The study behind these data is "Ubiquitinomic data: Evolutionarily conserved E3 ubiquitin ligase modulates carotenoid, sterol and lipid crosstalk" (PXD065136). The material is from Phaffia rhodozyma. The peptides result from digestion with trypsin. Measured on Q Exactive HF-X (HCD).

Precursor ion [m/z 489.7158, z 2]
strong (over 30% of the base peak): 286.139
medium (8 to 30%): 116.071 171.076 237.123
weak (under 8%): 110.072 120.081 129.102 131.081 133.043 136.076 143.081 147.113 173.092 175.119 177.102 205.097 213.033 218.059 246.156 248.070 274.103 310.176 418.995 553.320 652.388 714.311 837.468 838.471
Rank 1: TYSADMYK
Assignment confidence: 90%
Other possibilities: none in contention
Modified residues: none; Molecular formula: C43H63N9O15S; Theoretical neutral mass: 977.4164 Da; Intensity explained: 12%; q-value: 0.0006; Source protein: Uncharacterized protein (A0A0F7SPR6); Residues: 156-163; Precursor neutral mass: 977.417 Da
Annotated peaks: {"y1-H2O": 129.102, "Y immonium": 136.076, "y1": 147.113, "a2": 237.123, "y2": 310.176, "y6": 714.311}